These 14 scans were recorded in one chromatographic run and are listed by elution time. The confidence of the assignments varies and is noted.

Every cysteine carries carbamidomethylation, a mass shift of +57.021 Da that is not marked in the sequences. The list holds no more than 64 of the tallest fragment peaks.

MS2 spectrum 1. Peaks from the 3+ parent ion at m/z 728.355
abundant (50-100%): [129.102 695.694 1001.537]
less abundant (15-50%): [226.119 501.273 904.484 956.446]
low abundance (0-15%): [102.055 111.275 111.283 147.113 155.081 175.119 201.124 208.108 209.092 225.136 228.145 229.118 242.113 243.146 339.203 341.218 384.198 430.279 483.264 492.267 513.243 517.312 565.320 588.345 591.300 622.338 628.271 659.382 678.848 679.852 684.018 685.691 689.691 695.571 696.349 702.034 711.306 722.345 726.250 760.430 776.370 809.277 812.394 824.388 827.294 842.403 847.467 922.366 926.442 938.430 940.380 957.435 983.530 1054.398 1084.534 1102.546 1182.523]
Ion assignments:
m/z 175.119: y1
m/z 430.279: y4
m/z 517.312: y5
m/z 588.345: y6
m/z 659.382: y7
m/z 760.430: y8
m/z 847.467: y9
m/z 904.484: y10
m/z 1001.537: y11
m/z 501.273: y11++
m/z 565.320: y12++
m/z 622.338: y13++
m/z 228.145: b2
m/z 726.250: b6
m/z 827.294: b7
m/z 940.380: b8
m/z 1182.523: b10
m/z 983.530: y11-H2O
m/z 492.267: y11-H2O++
m/z 384.198: b4-H3PO4
m/z 513.243: b5-H3PO4
m/z 628.271: b6-H3PO4
m/z 809.277: b7-H2O
m/z 842.403: b8-H3PO4
m/z 922.366: b8-H2O
m/z 956.446: b9-H3PO4
m/z 1084.534: b10-H3PO4
m/z 591.300: b11-H3PO4++
m/z 695.694: precursor-H3PO4+++
m/z 722.345: precursor-H2O+++
m/z 155.081: int. PG
m/z 242.113: int. PGS
m/z 243.146: int. NK
m/z 102.055: imm(E)
Peptide: RASS[Phospho]EDTLNKPGSTAASGVVR
Probability correct: 0.55
Close rivals: RAS[Phospho]SEDTLNKPGSTAASGVVR (0.40)
The peaks do not settle the modification site.
Source protein: Cytospin-B (SPECC1, Q5M775)

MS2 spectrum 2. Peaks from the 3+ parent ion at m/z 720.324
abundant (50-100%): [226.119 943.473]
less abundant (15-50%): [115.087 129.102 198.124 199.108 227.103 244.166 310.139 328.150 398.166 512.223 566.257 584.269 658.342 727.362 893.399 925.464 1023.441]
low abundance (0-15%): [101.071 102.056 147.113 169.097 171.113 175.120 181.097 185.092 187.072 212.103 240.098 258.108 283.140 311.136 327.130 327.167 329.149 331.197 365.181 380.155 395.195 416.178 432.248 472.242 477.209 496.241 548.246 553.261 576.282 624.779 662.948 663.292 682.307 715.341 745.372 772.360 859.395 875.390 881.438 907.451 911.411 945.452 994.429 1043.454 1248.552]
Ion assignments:
m/z 147.113: y1
m/z 244.166: y2
m/z 331.197: y3
m/z 432.248: y4
m/z 658.342: y6
m/z 1023.441: y9
m/z 512.223: y9++
m/z 1248.552: y11
m/z 624.779: y11++
m/z 187.072: b2
m/z 258.108: b3
m/z 329.149: b4
m/z 416.178: b5
m/z 584.269: b7
m/z 911.411: b10
m/z 129.102: y1-H2O
m/z 727.362: y7-H3PO4
m/z 925.464: y9-H3PO4
m/z 240.098: b3-H2O
m/z 311.136: b4-H2O
m/z 398.166: b5-H2O
m/z 566.257: b7-H2O
m/z 893.399: b10-H2O
m/z 102.056: a1
m/z 310.139: int. PET-H2O
m/z 327.167: int. TPQ
m/z 328.150: int. PET
m/z 395.195: int. PAPE
m/z 496.241: int. PAPET
m/z 553.261: int. PETPQ
m/z 101.071: imm(Q)
Peptide: EGAASPAPETPQPTS[Phospho]PETSPK
Probability correct: 0.80
Close rivals: EGAASPAPETPQPT[Phospho]SPETSPK (0.20)
The peaks do not settle the modification site.
Source protein: Coiled-coil domain-containing protein 9 (CCDC9, Q9Y3X0)

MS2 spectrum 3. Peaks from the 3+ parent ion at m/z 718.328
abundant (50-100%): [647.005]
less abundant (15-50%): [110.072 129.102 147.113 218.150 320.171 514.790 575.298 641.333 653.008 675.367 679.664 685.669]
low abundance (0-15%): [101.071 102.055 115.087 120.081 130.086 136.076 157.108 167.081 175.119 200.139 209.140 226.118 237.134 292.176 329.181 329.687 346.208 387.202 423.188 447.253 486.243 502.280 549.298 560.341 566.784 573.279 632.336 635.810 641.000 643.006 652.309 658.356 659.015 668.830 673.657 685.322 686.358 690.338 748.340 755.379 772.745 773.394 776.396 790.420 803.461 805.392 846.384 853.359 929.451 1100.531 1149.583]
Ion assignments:
m/z 147.113: y1
m/z 218.150: y2
m/z 346.208: y3
m/z 447.253: y4
m/z 560.341: y5
m/z 675.367: y6
m/z 803.461: y7
m/z 514.790: y9++
m/z 685.322: y12++
m/z 320.171: b2
m/z 129.102: y1-H2O
m/z 130.086: y1-NH3
m/z 200.139: y2-H2O
m/z 329.181: y3-NH3
m/z 549.298: y10-H3PO4++
m/z 486.243: b4-H3PO4
m/z 573.279: b5-H3PO4
m/z 686.358: b6-H3PO4
m/z 773.394: b7-H3PO4
m/z 853.359: b7-H2O
m/z 387.202: b7-H3PO4++
m/z 292.176: a2
m/z 685.669: precursor-H3PO4+++
m/z 101.071: imm(Q)
m/z 136.076: imm(Y)
Peptide: RYPS[Phospho]SISSS[Phospho]PQKDLTQAK
Probability correct: 0.60
Close rivals: RYPSS[Phospho]ISSS[Phospho]PQKDLTQAK (0.35)
The peaks do not settle the modification site.
Source protein: Ubiquitin-associated protein 2-like (UBAP2L, Q14157)

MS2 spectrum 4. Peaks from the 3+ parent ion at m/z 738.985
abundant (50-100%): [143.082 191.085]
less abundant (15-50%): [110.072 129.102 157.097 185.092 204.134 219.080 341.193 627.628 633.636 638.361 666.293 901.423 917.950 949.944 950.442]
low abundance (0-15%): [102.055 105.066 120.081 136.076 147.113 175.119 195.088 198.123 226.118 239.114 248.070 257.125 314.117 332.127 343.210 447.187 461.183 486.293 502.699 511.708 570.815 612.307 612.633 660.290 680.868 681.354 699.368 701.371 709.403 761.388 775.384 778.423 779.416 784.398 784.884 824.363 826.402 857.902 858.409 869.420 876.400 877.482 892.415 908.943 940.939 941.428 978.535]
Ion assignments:
m/z 147.113: y1
m/z 204.134: y2
m/z 341.193: y3
m/z 638.361: y6
m/z 709.403: y7
m/z 876.400: y8
m/z 666.293: y18+++
m/z 219.080: b2
m/z 129.102: y1-H2O
m/z 778.423: y8-H3PO4
m/z 877.482: y9-H3PO4
m/z 978.535: y10-H3PO4
m/z 824.363: y15-H2O++
m/z 857.902: y16-H3PO4++
m/z 901.423: y17-H3PO4++
m/z 949.944: y18-H3PO4++
m/z 191.085: a2
m/z 314.117: int. PSM[Oxidation]-H2O
m/z 332.127: int. PSM[Oxidation]
m/z 110.072: imm(H)
m/z 136.076: imm(Y)
m/z 858.409: y16-H3PO4++ isotope
m/z 950.442: y18-H3PO4++ isotope
Peptide: SMPSM[Oxidation]GYMTHTVS[Phospho]APSLHGK
Probability correct: 0.70
Close rivals: SMPSMGYM[Oxidation]THTVS[Phospho]APSLHGK (0.30)
The peaks do not settle the modification site.
Source protein: Pleckstrin homology domain-containing family A member 7 (PLEKHA7, Q6IQ23)

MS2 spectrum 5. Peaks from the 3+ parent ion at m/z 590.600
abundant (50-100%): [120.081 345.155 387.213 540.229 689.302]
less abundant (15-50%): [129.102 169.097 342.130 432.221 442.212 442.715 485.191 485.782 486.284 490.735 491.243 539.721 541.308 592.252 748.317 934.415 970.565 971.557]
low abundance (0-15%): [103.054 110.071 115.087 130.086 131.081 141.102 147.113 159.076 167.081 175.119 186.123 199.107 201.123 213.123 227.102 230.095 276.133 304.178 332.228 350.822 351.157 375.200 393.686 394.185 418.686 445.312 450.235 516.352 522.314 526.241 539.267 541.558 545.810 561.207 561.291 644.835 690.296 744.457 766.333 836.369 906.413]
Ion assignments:
m/z 147.113: y1
m/z 131.081: y3++
m/z 375.200: y5
m/z 432.221: y6
m/z 592.252: y7
m/z 689.302: y8
m/z 345.155: y8++
m/z 836.369: y9
m/z 418.686: y9++
m/z 304.178: b2
m/z 485.191: b3
m/z 766.333: b6
m/z 934.415: b8
m/z 129.102: y1-H2O
m/z 130.086: y1-NH3
m/z 186.123: y2-H2O
m/z 387.213: b3-H3PO4
m/z 748.317: b6-H2O
m/z 141.102: int. PA-CO
m/z 169.097: int. PA
m/z 450.235: int. PPSPA
m/z 120.081: imm(F)
Peptide: RFT[Phospho]PPSPAFPCGGGGGK
Probability correct: 0.98
Formula: C75H113N22O24PS
Share of listed intensity explained: 50%
Cleavages seen: 10 of 16
Source protein: Runt-related transcription factor 3 (RUNX3, Q13761)
Residues whose order the peaks leave open: R1-F2, P4-S6, P7-A8

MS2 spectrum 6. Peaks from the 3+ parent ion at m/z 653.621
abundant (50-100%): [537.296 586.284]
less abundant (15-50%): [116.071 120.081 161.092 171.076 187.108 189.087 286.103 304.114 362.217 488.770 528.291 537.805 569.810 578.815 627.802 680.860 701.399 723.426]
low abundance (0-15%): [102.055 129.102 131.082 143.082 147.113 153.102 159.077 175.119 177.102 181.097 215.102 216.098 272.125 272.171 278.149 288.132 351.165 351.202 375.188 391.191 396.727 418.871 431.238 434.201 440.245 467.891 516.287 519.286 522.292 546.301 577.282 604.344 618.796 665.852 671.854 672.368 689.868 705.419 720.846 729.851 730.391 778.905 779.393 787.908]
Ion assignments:
m/z 175.119: y1
m/z 272.171: y2
m/z 723.426: y6
m/z 362.217: y6++
m/z 586.284: y10++
m/z 189.087: b2
m/z 304.114: b3
m/z 705.419: y6-H2O
m/z 396.727: y7-H3PO4++
m/z 440.245: y8-H3PO4++
m/z 488.770: y9-H3PO4++
m/z 537.296: y10-H3PO4++
m/z 577.282: y10-H2O++
m/z 627.802: y11-H3PO4++
m/z 729.851: y13-H3PO4++
m/z 171.076: b2-H2O
m/z 286.103: b3-H2O
m/z 161.092: a2
m/z 187.108: int. DV-CO
m/z 215.102: int. DV
m/z 272.125: int. DVG
m/z 120.081: imm(F)
Peptide: STDVGFT[Phospho]PPSS[Phospho]PPTRPR
Probability correct: 0.95
Formula: C78H125N23O32P2
Share of listed intensity explained: 58%
Cleavages seen: 6 of 16
Source protein: Kinesin-like protein KIF21B (KIF21B, O75037)
Residues whose order the peaks leave open: S1-T2, V4-T7, P8-S11, P12-R15

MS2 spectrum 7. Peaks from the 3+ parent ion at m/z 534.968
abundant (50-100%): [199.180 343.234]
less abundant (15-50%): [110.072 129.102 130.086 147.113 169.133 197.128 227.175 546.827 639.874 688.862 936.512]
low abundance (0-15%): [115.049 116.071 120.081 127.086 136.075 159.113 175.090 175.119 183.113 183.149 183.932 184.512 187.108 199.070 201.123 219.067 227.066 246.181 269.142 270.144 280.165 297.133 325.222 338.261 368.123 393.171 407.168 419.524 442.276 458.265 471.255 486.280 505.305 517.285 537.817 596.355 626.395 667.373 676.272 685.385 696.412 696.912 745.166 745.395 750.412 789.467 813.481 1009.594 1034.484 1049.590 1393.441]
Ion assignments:
m/z 147.113: y1
m/z 246.181: y2
m/z 343.234: y3
m/z 685.385: y6
m/z 813.481: y7
m/z 1009.594: y9
m/z 505.305: y9++
m/z 688.862: y12++
m/z 745.395: y13++
m/z 227.175: b2
m/z 129.102: y1-H2O
m/z 130.086: y1-NH3
m/z 325.222: y3-H2O
m/z 667.373: y6-H2O
m/z 546.827: y10-H3PO4++
m/z 596.355: y11-H3PO4++
m/z 639.874: y12-H3PO4++
m/z 696.412: y13-H3PO4++
m/z 199.180: a2
m/z 159.113: int. SV-CO
m/z 169.133: int. PV-CO
m/z 183.113: int. IS-H2O
m/z 187.108: int. SV
m/z 197.128: int. PV
m/z 201.123: int. IS
m/z 368.123: int. SVT[Phospho]
m/z 471.255: int. KNID
m/z 696.912: y13-H3PO4++ isotope
Peptide: IISVT[Phospho]PVKNIDPVK
Probability correct: 0.99
Formula: C70H124N17O23P
Share of listed intensity explained: 70%
Cleavages seen: 8 of 13
Source protein: Sister chromatid cohesion protein PDS5 homolog A (PDS5A, Q29RF7)
Residues whose order the peaks leave open: S3-T5, P6-V7, N9-D11

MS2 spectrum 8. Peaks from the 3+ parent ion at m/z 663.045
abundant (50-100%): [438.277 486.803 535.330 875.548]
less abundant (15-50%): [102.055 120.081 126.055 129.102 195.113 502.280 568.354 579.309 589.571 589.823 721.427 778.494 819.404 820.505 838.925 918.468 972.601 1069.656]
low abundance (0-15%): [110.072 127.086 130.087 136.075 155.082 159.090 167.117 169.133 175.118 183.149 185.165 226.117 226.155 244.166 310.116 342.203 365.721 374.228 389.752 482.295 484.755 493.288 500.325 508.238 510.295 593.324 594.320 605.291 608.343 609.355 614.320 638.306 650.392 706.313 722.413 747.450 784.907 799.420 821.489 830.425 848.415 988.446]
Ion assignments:
m/z 568.354: y5
m/z 778.494: y7
m/z 389.752: y7++
m/z 875.548: y8
m/z 438.277: y8++
m/z 972.601: y9
m/z 486.803: y9++
m/z 1069.656: y10
m/z 535.330: y10++
m/z 310.116: b2
m/z 706.313: b6
m/z 819.404: b7
m/z 918.468: b8
m/z 129.102: y1-H2O
m/z 130.087: y1-NH3
m/z 608.343: b6-H3PO4
m/z 721.427: b7-H3PO4
m/z 820.505: b8-H3PO4
m/z 167.117: int. PP-CO
m/z 195.113: int. PP
m/z 510.295: int. PELGI
m/z 102.055: imm(E)
Peptide: KT[Phospho]PELGIVPPPPIPRPAK
Probability correct: 0.90
Formula: C90H152N23O25P
Share of listed intensity explained: 67%
Cleavages seen: 8 of 17
Source protein: DENN domain-containing protein 1A (DENND1A, Q8TEH3)
Residues whose order the peaks leave open: K1-T2, P3-G6, P12-I13, P14-K18

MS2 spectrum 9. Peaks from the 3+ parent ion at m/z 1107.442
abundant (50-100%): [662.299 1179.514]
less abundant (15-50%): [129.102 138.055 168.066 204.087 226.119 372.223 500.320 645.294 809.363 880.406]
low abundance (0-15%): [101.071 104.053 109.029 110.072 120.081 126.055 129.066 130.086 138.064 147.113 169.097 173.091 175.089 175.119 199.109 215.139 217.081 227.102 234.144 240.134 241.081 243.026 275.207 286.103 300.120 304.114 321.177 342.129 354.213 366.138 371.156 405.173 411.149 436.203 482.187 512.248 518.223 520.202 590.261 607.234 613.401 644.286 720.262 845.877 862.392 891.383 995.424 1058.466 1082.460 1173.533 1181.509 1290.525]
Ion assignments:
m/z 147.113: y1
m/z 234.144: y2
m/z 321.177: y3
m/z 436.203: y4
m/z 662.299: y6
m/z 809.363: y7
m/z 880.406: y8
m/z 995.424: y9
m/z 1082.460: y10
m/z 1179.514: y11
m/z 590.261: y11++
m/z 845.877: y16++
m/z 217.081: b2
m/z 304.114: b3
m/z 129.102: y1-H2O
m/z 130.086: y1-NH3
m/z 644.286: y6-H2O
m/z 862.392: y8-H2O
m/z 286.103: b3-H2O
m/z 520.202: b5-H2O
m/z 607.234: b6-H2O
m/z 199.109: int. PT
m/z 226.119: int. QP
m/z 227.102: int. PE
m/z 300.120: int. PSD
m/z 342.129: int. PED
m/z 371.156: int. PSDA
m/z 512.248: int. PTGQQ
m/z 518.223: int. PSDAF
m/z 101.071: imm(Q)
m/z 104.053: imm(M)
m/z 120.081: imm(F)
Peptide: TDSFSSMTSDSDTTS[Phospho]PTGQQPSDAFPEDSSK
Probability correct: 0.30
Close rivals: TDSFSSMTS[Phospho]DSDTTSPTGQQPSDAFPEDSSK (0.10); TDSFSS[Phospho]MTSDSDTTSPTGQQPSDAFPEDSSK (0.10); TDSFS[Phospho]SMTSDSDTTSPTGQQPSDAFPEDSSK (0.10)
The peaks do not settle the modification site.

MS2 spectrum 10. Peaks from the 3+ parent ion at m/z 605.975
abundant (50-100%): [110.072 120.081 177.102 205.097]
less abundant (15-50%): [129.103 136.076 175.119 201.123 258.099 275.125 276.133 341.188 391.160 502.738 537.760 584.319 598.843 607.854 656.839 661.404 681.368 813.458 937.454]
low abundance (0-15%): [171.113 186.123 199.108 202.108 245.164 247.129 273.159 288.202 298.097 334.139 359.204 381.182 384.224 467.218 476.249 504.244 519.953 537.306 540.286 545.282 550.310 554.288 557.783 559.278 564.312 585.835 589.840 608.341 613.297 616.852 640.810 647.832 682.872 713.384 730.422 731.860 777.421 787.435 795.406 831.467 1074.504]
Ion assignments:
m/z 175.119: y1
m/z 288.202: y2
m/z 661.404: y5
m/z 557.783: y9++
m/z 656.839: y11++
m/z 713.384: y12++
m/z 205.097: b2
m/z 276.133: b3
m/z 391.160: b4
m/z 504.244: b5
m/z 730.422: y6-H3PO4
m/z 831.467: y7-H3PO4
m/z 607.854: y11-H3PO4++
m/z 647.832: y11-H2O++
m/z 177.102: a2
m/z 476.249: a5
m/z 171.113: int. PT-CO
m/z 186.123: int. GK
m/z 199.108: int. PT
m/z 334.139: int. FAD
m/z 384.224: int. PTGK
m/z 120.081: imm(F)
m/z 136.076: imm(Y)
Peptide: GFADIPTGKTS[Phospho]PYILR
Probability correct: 0.95
Formula: C80H127N20O26P
Share of listed intensity explained: 53%
Cleavages seen: 8 of 15
Source protein: Centromere protein F (CENPF, P49454)
Residues whose order the peaks leave open: G1-F2, P6-T7, G8-S11, P12-I14

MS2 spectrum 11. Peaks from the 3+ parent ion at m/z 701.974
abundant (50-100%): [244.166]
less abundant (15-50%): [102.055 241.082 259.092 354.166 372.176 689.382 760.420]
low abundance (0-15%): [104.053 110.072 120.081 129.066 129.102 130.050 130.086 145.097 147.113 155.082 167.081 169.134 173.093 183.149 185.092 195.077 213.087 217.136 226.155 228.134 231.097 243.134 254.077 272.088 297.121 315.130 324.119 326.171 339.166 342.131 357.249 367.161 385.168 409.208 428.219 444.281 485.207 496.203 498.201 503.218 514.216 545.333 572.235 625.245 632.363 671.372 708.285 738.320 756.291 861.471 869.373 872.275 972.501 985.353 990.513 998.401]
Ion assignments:
m/z 147.113: y1
m/z 244.166: y2
m/z 357.249: y3
m/z 444.281: y4
m/z 545.333: y5
m/z 632.363: y6
m/z 689.382: y7
m/z 760.420: y8
m/z 861.471: y9
m/z 990.513: y10
m/z 259.092: b2
m/z 372.176: b3
m/z 503.218: b4
m/z 872.275: b7
m/z 985.353: b8
m/z 129.102: y1-H2O
m/z 130.086: y1-NH3
m/z 226.155: y2-H2O
m/z 671.372: y7-H2O
m/z 972.501: y10-H2O
m/z 241.082: b2-H2O
m/z 354.166: b3-H2O
m/z 485.207: b4-H2O
m/z 572.235: b5-H2O
m/z 102.055: a1
m/z 231.097: a2
m/z 129.066: int. AG
m/z 145.097: int. TA-CO
m/z 155.082: int. TA-H2O
m/z 173.093: int. TA
m/z 243.134: int. EL
m/z 104.053: imm(M)
Peptide: EELMSS[Phospho]DLEETAGSTSIPK
Probability correct: 0.55
Close rivals: EELMS[Phospho]SDLEETAGSTSIPK (0.45)
The peaks do not settle the modification site.
Source protein: Nucleolar protein 56 (NOP56, O00567)

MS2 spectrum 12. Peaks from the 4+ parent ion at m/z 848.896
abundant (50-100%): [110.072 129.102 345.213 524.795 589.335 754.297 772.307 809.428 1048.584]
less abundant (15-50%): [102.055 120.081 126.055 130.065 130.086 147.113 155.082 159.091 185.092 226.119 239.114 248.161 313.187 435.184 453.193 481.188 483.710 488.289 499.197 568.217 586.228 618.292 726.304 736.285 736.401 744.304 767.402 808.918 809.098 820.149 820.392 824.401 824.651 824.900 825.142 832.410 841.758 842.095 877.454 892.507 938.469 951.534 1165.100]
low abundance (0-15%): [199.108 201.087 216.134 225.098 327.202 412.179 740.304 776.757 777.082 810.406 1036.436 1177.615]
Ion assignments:
m/z 147.113: y1
m/z 248.161: y2
m/z 345.213: y3
m/z 589.335: y5
m/z 736.401: y6
m/z 951.534: y8
m/z 1048.584: y9
m/z 524.795: y9++
m/z 1177.615: y10
m/z 767.402: y14++
m/z 499.197: b4
m/z 586.228: b5
m/z 772.307: b6
m/z 435.184: b7++
m/z 483.710: b8++
m/z 129.102: y1-H2O
m/z 130.086: y1-NH3
m/z 327.202: y3-H2O
m/z 808.918: y15-H3PO4++
m/z 877.454: y16-H3PO4++
m/z 481.188: b4-H2O
m/z 568.217: b5-H2O
m/z 754.297: b6-H2O
m/z 102.055: a1
m/z 824.401: precursor-H3PO4++++
m/z 185.092: int. PS
m/z 199.108: int. PT
m/z 201.087: int. AE
m/z 216.134: int. SK
m/z 225.098: int. HS
m/z 239.114: int. TH
m/z 313.187: int. PSK
m/z 110.072: imm(H)
m/z 120.081: imm(F)
m/z 159.091: imm(W)
m/z 824.651: precursor-H3PO4++++ isotope
m/z 824.900: precursor-H3PO4++++ 2nd isotope
Peptide: EMTHSWPPPLT[Phospho]AIHT[Phospho]PSTAEPSKFPFPTK
Probability correct: 0.95
Formula: C150H224N36O48P2S
Share of listed intensity explained: 70%
Cleavages seen: 14 of 28
Source protein: AF4/FMR2 family member 1 (AFF1, P51825)
Residues whose order the peaks leave open: E1-H4, P9-T15, P16-A19, S22-K23, P25-F26

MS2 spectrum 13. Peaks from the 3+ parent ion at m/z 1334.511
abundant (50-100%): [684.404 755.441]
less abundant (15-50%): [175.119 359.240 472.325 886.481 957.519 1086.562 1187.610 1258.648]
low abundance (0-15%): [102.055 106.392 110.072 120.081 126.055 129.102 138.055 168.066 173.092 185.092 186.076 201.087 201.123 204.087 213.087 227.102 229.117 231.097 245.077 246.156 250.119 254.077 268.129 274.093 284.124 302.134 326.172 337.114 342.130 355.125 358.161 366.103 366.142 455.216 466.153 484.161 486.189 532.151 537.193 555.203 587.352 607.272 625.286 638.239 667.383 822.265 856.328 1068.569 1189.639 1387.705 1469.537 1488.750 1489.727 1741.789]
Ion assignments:
m/z 175.119: y1
m/z 246.156: y2
m/z 359.240: y3
m/z 472.325: y4
m/z 587.352: y5
m/z 684.404: y6
m/z 755.441: y7
m/z 886.481: y8
m/z 957.519: y9
m/z 1086.562: y10
m/z 1187.610: y11
m/z 1258.648: y12
m/z 1488.750: y14
m/z 229.117: b2
m/z 358.161: b3
m/z 455.216: b4
m/z 1469.537: b12
m/z 667.383: y6-NH3
m/z 625.286: b6-H3PO4
m/z 201.123: a2
m/z 173.092: int. AT
m/z 185.092: int. PS
m/z 201.087: int. EA
m/z 213.087: int. PD
m/z 227.102: int. EP
m/z 231.097: int. TE
m/z 245.077: int. DE
m/z 284.124: int. APD
m/z 302.134: int. TEA
m/z 326.172: int. PDI
m/z 342.130: int. DEP
m/z 102.055: imm(E)
m/z 110.072: imm(H)
Peptide: IDEPST[Phospho]PYHSMMGDDEDACS[Phospho]DTEATEAMAPDILAR
Probability correct: 0.30
Close rivals: IDEPS[Phospho]TPYHSMMGDDEDACS[Phospho]DTEATEAMAPDILAR (0.25); IDEPSTPYHS[Phospho]MMGDDEDACS[Phospho]DTEATEAMAPDILAR (0.15); IDEPST[Phospho]PYHS[Phospho]MMGDDEDACSDTEATEAMAPDILAR (0.10)
The peaks do not settle the modification site.

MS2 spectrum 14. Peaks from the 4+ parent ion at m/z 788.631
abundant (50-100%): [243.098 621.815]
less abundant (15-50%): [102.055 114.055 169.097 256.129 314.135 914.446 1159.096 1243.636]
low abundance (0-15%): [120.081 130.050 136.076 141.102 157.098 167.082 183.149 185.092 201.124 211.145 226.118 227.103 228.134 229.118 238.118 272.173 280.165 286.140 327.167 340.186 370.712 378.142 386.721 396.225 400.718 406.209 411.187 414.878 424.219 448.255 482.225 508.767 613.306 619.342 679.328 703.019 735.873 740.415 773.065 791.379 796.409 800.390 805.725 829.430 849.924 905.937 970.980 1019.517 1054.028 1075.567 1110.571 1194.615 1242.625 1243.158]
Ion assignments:
m/z 272.173: y2
m/z 740.415: y6
m/z 370.712: y6++
m/z 508.767: y8++
m/z 1242.625: y10
m/z 621.815: y10++
m/z 414.878: y10+++
m/z 679.328: y11++
m/z 735.873: y12++
m/z 800.390: y13++
m/z 849.924: y14++
m/z 914.446: y15++
m/z 1019.517: y17++
m/z 805.725: y20+++
m/z 114.055: b1
m/z 243.098: b2
m/z 314.135: b3
m/z 411.187: b4
m/z 482.225: b5
m/z 613.306: y10-NH3++
m/z 905.937: y15-NH3++
m/z 1054.028: y18-H3PO4++
m/z 1110.571: y19-H3PO4++
m/z 1159.096: y20-H3PO4++
m/z 1194.615: y21-H3PO4++
m/z 286.140: a3
m/z 141.102: int. AP-CO
m/z 157.098: int. SP-CO
m/z 167.082: int. SP-H2O
m/z 169.097: int. AP
m/z 183.149: int. PL-CO
m/z 185.092: int. SP
m/z 201.124: int. EV-CO
m/z 211.145: int. PL
m/z 226.118: int. PQ
m/z 227.103: int. PE
m/z 229.118: int. EV
m/z 238.118: int. PAS-H2O
m/z 256.129: int. PAS
m/z 327.167: int. APAS
m/z 340.186: int. PLE
m/z 378.142: int. PLS[Phospho]
m/z 424.219: int. PASPA
m/z 102.055: imm(E)
m/z 120.081: imm(F)
m/z 1243.636: y10 isotope
Peptide: [Acetyl]-AEAPASPAPLS[Phospho]PLEVELDPEFEPQSRPR
Probability correct: 0.99
Formula: C136H212N35O49P
Share of listed intensity explained: 86%
Cleavages seen: 16 of 27
Residues whose order the peaks leave open: S6-A8, P9-S11, P12-L13, P19-E20, F21-E22, P23-R26, P27-R28

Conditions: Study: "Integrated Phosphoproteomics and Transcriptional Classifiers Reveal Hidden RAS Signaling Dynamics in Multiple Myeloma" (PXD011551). Origin (species): Homo sapiens. The sample: health: multiple myeloma; strain: MM.1S; extract: phosphopeptide enrichment (Fe3+-IMAC). Proteolytic enzyme: trypsin. Instrument: Q Exactive Plus, HCD.